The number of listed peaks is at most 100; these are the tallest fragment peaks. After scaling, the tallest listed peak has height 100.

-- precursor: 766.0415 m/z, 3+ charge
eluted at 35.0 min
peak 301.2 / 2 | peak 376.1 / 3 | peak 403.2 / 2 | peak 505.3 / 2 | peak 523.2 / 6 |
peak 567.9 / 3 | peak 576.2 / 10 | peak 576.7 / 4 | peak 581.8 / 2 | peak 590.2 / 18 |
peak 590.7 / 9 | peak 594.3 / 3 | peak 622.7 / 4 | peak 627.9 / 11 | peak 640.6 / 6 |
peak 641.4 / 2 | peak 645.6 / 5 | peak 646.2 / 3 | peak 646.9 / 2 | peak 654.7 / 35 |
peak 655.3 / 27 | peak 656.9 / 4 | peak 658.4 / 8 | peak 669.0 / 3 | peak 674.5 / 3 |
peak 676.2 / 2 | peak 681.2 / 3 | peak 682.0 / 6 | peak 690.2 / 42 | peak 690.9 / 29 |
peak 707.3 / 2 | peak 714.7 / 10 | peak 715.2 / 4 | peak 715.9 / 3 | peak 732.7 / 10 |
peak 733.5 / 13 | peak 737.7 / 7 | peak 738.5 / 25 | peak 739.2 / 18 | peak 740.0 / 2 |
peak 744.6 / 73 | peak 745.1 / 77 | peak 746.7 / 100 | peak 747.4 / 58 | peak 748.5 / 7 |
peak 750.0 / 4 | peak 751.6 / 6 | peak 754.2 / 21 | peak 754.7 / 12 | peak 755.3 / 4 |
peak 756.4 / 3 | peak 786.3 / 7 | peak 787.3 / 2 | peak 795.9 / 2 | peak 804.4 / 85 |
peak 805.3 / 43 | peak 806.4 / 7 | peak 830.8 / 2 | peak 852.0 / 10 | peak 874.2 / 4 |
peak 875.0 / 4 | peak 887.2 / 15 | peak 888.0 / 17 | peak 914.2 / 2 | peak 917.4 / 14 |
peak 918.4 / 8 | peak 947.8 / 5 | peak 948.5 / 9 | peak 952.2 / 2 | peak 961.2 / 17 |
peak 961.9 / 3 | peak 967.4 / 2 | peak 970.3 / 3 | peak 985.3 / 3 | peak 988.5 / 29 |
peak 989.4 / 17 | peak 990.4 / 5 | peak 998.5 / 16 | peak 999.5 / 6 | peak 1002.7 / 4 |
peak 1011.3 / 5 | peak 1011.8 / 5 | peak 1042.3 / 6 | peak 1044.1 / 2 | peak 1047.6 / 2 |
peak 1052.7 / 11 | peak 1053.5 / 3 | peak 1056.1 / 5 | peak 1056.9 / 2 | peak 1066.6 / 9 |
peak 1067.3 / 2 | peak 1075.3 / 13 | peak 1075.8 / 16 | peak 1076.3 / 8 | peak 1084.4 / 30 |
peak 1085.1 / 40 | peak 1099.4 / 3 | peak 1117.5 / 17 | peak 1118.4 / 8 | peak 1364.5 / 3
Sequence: KGDTFSCM(+15.99)VGHEALPLAFTQK, confident, 99%
Modified residues: oxidation on M8 | Molecular formula: C101H158N26O31S2 | Share of listed intensity explained: 48% | Bonds covered: 14 of 20 | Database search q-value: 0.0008 | Source protein: Immunoglobulin heavy constant alpha 1 (IGHA1, P01876) | Position in protein: 307-327 | Stretches of unproven order: G2-D3, T4-S6, M8-V9, T19-K21
Fragment assignments: b3 301.2, y3 376.1, y4 523.2, y5-H2O 576.2, b11++ 590.2, y5 594.3, y11++ 627.9, b12++ 654.7, b13++ 690.2, y6 707.3, b7 739.2, b7 M+1 740.0, b14++ 746.7, y7 804.4, y7 M+1 805.3, y15++ 830.8, b16++ 852.0, b17++ 887.2, y8 917.4, y8 M+1 918.4, b18++ 961.2, b9 985.3, y9 988.5, y9 M+1 989.4, y18++ 998.5, b10 1042.3, b20-H2O++ 1066.6, b20++ or y20-H2O++ 1075.3, y20++ 1084.4, y10 1117.5, y10 M+1 1118.4

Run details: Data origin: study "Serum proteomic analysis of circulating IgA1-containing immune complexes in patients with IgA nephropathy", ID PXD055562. This sample is of Homo sapiens origin. Peptides were generated by digestion with trypsin. The mass spectrometer was LTQ Orbitrap Velos. Fragment m/z values are accurate only to about 0.5.